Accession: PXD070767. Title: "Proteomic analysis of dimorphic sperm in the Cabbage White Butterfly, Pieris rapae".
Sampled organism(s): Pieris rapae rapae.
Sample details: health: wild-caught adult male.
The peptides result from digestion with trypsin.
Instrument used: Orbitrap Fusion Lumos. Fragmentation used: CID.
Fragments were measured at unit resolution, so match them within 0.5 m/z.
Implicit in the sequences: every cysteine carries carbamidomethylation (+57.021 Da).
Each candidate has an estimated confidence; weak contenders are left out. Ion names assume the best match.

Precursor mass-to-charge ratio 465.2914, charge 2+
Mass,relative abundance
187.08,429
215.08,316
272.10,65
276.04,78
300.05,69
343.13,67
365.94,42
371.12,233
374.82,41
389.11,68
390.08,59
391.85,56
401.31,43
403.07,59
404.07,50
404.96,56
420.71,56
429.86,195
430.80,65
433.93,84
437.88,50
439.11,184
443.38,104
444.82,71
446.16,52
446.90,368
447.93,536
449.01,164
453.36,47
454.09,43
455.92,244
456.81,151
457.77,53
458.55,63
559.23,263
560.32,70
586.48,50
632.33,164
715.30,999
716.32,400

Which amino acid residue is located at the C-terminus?
R = arginine.

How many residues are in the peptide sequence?
The peptide has 9 residues.

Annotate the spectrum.
187.08 = a2 | 215.08 = b2 | 272.10 = b3 | 276.04 = y2 | 343.13 = a4 | 371.12 = b4 | 389.11 = y3 | 559.23 = y5 | 560.32 = y5 M+1 | 715.30 = y7 | 716.32 = y7 M+1

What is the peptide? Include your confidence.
{"TIGVGLITR": "98%"}

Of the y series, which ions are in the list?
y2, y3, y5 and y7.

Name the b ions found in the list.
b2, b3 and b4.